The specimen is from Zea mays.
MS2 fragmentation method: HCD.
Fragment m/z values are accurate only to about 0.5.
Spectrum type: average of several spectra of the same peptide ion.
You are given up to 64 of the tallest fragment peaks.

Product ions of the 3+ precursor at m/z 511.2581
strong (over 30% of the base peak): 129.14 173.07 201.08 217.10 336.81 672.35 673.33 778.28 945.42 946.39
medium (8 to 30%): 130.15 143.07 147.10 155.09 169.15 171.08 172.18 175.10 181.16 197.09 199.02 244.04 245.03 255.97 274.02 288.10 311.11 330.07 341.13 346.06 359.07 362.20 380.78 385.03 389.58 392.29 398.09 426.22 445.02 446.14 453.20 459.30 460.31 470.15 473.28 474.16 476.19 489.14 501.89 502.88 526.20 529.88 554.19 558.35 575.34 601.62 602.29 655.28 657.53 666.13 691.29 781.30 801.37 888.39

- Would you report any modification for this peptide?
  No, none.

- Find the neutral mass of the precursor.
  The expression (m/z − 1.00728) × 3 evaluates to 1530.752 Da.

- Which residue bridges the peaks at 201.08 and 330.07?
  For a gap of 128.99, the match is glutamate (E), with residue mass 129.04.

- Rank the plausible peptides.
  AEESGIGSEPVNSKK
Est. probability: 0.99

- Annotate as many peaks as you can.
  y1-H2O+	129.14
y1+	147.10
a2+	173.07
b2+	201.08
y5++	288.10
b3+	330.07
y6++	336.81
y3+	362.20
a5+	446.14
y9++	473.28
y4+	476.19
y10++	529.88
y11++ or y5-NH3+	558.35
y5+	575.34
y12++	602.29
y6+	672.35
y6+ M+1	673.33
y7+	801.37
y8+	888.39
y9+	945.42
y9+ M+1	946.39

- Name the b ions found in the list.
  b2 and b3.

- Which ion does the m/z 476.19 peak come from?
  It is y4+ at m/z 476.19: the last 4 residues (NSKK), charge 1+.

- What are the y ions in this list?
  y1, y3, y4, y5, y6, y7, y8, y9, y10 and y12.